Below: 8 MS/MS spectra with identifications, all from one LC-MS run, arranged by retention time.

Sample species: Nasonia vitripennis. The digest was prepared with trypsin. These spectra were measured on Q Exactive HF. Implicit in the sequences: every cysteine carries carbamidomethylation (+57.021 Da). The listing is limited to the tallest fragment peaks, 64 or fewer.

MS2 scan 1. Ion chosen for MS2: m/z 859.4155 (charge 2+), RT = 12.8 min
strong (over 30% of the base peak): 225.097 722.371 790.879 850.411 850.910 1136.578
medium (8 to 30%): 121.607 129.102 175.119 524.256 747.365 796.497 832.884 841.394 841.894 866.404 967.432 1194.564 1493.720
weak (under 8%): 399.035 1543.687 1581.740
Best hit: HSGNKNLDESGKFER
Confidence in the match: 90%
Other contenders: n/a
Formula: C71H112N24O26
Calculated monoisotopic mass: 1716.8180 Da
Mass error: -0.9 ppm
Neutral mass: 1716.816 Da
Peak identities:
ion	m/z
y1	175.119
b2	225.097
b5	524.256
y13^2	747.365
y14^2	790.879
precursor-H2O^2	850.411
precursor-NH3^2	850.910
b8	866.404
y8	967.432
y10	1194.564
y13	1493.720
b14	1543.687

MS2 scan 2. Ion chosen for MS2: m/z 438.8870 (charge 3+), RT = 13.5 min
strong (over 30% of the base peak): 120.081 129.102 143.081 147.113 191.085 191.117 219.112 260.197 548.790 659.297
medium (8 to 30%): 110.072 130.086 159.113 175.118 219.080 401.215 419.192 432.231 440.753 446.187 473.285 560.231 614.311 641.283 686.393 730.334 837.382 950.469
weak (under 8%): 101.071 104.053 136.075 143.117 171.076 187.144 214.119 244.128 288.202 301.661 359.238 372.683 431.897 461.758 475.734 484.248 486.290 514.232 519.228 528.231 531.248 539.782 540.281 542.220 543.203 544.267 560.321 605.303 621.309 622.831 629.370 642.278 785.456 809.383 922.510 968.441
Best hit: SMSEHRTPEIK
Confidence in the match: 99%
Other contenders: n/a
Formula: C54H91N17O19S
Calculated monoisotopic mass: 1313.6398 Da
Mass error: -0.5 ppm
Neutral mass: 1313.639 Da
Peak identities:
ion	m/z
imm. M	104.053
imm. H	110.072
y1-H2O	129.102
y1-NH3	130.086
y1	147.113
a2	191.085
b2	219.080
y2	260.197
y7^2	440.753
internal RTPE	484.248
y4	486.290
b9-H2O^2	519.228
b9^2	528.231
y9-H2O^2	539.782
y9-NH3^2	540.281
y9^2	548.790
y10-H2O^2	605.303
y10^2	614.311
Likely co-fragmented peptide: AGQHHVGGVNAIR [z=3] - y1 175.118, y2 288.202, y3 359.238, y4 473.285, y6 629.370, y7 686.393, y8 785.456

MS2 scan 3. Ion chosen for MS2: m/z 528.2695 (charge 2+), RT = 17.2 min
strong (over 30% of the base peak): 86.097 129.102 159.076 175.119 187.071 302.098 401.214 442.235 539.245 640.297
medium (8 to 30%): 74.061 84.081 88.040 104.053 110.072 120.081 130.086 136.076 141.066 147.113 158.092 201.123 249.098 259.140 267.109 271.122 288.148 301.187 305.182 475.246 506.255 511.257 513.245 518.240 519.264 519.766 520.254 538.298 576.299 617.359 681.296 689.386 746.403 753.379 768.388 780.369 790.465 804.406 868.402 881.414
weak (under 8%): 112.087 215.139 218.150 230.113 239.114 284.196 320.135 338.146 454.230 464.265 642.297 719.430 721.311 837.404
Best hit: MRTEYVTR
Confidence in the match: 99%
Other contenders: n/a
Formula: C44H74N14O14S
Calculated monoisotopic mass: 1054.5230 Da
Mass error: +1.4 ppm
Neutral mass: 1054.524 Da
Peak identities:
ion	m/z
imm. T	74.061
imm. M	104.053
imm. R-NH3	112.087
imm. Y	136.076
y1-NH3	158.092
y1	175.119
y2-NH3	259.140
b2-NH3	271.122
b2	288.148
y7-NH3^2	454.230
b4	518.240
precursor-H2O^2	519.264
y4	538.298
b5	681.296
y6	768.388
b6	780.369
b7	881.414

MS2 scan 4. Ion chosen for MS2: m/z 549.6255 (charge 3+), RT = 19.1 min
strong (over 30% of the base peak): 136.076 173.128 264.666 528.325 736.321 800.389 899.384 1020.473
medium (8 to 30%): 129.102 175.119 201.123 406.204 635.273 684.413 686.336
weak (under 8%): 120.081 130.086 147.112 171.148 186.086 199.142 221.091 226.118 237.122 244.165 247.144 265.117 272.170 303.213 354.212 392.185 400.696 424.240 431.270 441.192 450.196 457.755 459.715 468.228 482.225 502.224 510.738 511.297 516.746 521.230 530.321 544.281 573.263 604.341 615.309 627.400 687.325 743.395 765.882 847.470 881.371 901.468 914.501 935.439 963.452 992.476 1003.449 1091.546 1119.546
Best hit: LTRDEANYGVPQKR
Confidence in the match: 99%
Other contenders: n/a
Formula: C70H115N23O23
Calculated monoisotopic mass: 1645.8536 Da
Mass error: +0.6 ppm
Neutral mass: 1645.855 Da
Peak identities:
ion	m/z
imm. Y	136.076
y1	175.119
internal AN	186.086
internal YG	221.091
internal PQ	226.118
y4^2	264.666
y2	303.213
b3-NH3	354.212
b7-NH3^2	392.185
b7^2	400.696
y7^2	424.240
y3	431.270
b8^2	482.225
b9-NH3^2	502.224
b9^2	510.738
y4-NH3	511.297
y4	528.325
b5	615.309
y5	627.400
y6	684.413
b6	686.336
b7	800.389
y7	847.470
b8	963.452
a9	992.476
b9-NH3	1003.449
b9	1020.473
a10	1091.546
b10	1119.546
Likely co-fragmented peptide: SLYTNDGSSR [z=2] - b2 201.123, y4 406.204, y5 521.230, y6 635.273, y7 736.321, y8 899.384

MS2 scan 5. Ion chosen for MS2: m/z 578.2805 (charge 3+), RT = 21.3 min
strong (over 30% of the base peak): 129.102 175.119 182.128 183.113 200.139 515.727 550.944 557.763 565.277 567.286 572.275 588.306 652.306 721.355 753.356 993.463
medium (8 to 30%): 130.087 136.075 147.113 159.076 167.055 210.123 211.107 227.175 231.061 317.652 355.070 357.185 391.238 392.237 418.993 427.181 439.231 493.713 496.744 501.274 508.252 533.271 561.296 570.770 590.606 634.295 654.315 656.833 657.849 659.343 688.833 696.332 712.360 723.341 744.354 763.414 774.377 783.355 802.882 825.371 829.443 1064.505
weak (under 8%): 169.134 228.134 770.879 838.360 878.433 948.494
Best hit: QVEARPVDDASGSM[Oxidation]VR
Confidence in the match: 99%
Other contenders: n/a
Formula: C69H117N23O27S
Calculated monoisotopic mass: 1731.8210 Da
Mass error: -0.8 ppm
Neutral mass: 1731.820 Da
Peak identities:
ion	m/z
internal AS	159.076
y1	175.119
a2	200.139
b2-H2O	210.123
b2-NH3	211.107
b2	228.134
internal DD	231.061
y6-H2O^2	317.652
internal EAR	357.185
internal PVDD	427.181
b8-H2O^2	439.231
b9-H2O^2	496.744
y5-CH4SO	501.274
y4	508.252
y5	565.277
b5-NH3	567.286
precursor-H2O^3	572.275
y6-CH4SO	588.306
y6-H2O	634.295
y6	652.306
y13-CH4SO^2	656.833
y7-CH4SO	659.343
y13^2	688.833
y14-CH4SO^2	721.355
y7	723.341
y14-H2O^2	744.354
y14^2	753.356
b7-NH3	763.414
y15^2	802.882
y8	838.360
b8-NH3	878.433
b9-NH3	993.463
b10-NH3	1064.505

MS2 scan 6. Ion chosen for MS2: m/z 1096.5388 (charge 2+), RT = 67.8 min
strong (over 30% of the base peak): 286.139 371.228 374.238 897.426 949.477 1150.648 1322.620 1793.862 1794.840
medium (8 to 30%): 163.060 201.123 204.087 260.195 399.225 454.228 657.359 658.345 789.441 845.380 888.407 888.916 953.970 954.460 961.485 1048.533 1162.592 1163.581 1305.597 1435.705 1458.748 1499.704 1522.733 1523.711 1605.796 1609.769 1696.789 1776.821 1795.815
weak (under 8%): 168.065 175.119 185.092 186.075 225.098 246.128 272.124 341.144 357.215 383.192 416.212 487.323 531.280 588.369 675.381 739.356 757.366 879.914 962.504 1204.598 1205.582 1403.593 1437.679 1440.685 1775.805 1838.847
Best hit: IGDIPSSSICNVCNSTINLK
Confidence in the match: 99%
Other contenders: n/a
Formula: C90H154N26O33S2
Calculated monoisotopic mass: 2191.0613 Da
Mass error: +0.8 ppm
Neutral mass: 2191.063 Da
Peak identities:
ion	m/z
internal PS	185.092
internal SI	201.123
y2	260.195
internal PSS	272.124
b3	286.139
y3-NH3	357.215
a4	371.228
y3	374.238
internal GDIP	383.192
b4	399.225
internal NSTI	416.212
y4	487.323
y5	588.369
b8-H2O	739.356
b8	757.366
y7	789.441
y16-H2O^2	888.407
y16-NH3^2	888.916
y16^2	897.426
y8	949.477
y17^2	953.970
y9	1048.533
y10	1162.592
y11-NH3	1305.597
y11	1322.620
y12	1435.705
y13	1522.733
y14	1609.769
y15	1696.789
y16-NH3	1776.821
y16	1793.862

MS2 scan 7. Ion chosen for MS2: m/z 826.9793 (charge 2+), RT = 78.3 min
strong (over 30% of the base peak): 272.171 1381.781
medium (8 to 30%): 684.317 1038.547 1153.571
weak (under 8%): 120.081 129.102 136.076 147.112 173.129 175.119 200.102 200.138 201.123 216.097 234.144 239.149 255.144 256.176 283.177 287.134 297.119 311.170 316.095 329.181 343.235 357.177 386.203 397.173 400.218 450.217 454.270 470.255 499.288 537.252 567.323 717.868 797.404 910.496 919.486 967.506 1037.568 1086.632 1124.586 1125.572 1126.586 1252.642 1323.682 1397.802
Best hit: VRPVDQLFVIVDPR
Confidence in the match: 90%
Other contenders: n/a
Formula: C76H125N21O20
Calculated monoisotopic mass: 1651.9410 Da
Mass error: +1.9 ppm
Neutral mass: 1651.944 Da
Peak identities:
ion	m/z
imm. F	120.081
y1	175.119
b2-NH3	239.149
y2-NH3	255.144
b2	256.176
y2	272.171
internal DQL	357.177
b5	567.323
b9-NH3	1037.568
y9	1086.632
b12	1381.781
Likely co-fragmented peptide: ISQAVDAGIIFSTDSK [z=2] - y1 147.112, b2 201.123, y2 234.144, b3 329.181, b4 400.218, y4 450.217, b5 499.288, y5 537.252, y6 684.317, y7 797.404, y9 967.506, y10 1038.547, y11 1153.571, y12 1252.642, y13 1323.682

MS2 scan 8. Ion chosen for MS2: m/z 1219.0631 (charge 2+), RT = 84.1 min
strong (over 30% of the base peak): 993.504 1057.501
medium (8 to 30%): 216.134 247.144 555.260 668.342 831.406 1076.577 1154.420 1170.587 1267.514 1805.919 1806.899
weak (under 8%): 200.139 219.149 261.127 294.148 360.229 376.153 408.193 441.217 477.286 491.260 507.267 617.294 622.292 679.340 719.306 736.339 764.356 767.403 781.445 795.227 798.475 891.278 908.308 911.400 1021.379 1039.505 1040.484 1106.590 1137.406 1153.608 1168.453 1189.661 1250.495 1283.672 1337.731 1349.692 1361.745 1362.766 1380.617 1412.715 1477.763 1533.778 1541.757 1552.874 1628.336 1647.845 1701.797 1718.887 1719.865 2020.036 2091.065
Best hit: VFIM[Oxidation]DNCEELIPEYLNFM[Oxidation]K
Confidence in the match: 99%
Other contenders: n/a
Formula: C109H165N23O34S3
Calculated monoisotopic mass: 2436.1051 Da
Mass error: +2.7 ppm
Neutral mass: 2436.112 Da
Peak identities:
ion	m/z
a2	219.149
b2	247.144
internal IM[Oxidation]	261.127
y2	294.148
b3	360.229
internal IM[Oxidation]D	376.153
internal FIM[Oxidation]	408.193
y3	441.217
y4-CH4SO	491.260
b4	507.267
y4	555.260
internal PEYLN	617.294
b5	622.292
y5	668.342
b6-NH3	719.306
b6	736.339
internal PEYLNF	764.356
y6	831.406
y8-CH4SO	993.504
y8-NH3	1040.484
y8	1057.501
y9-CH4SO	1106.590
y9	1170.587
b10-NH3	1250.495
y10	1283.672
b11	1380.617
y11	1412.715
y12-CH4SO	1477.763
y12	1541.757
y13	1701.797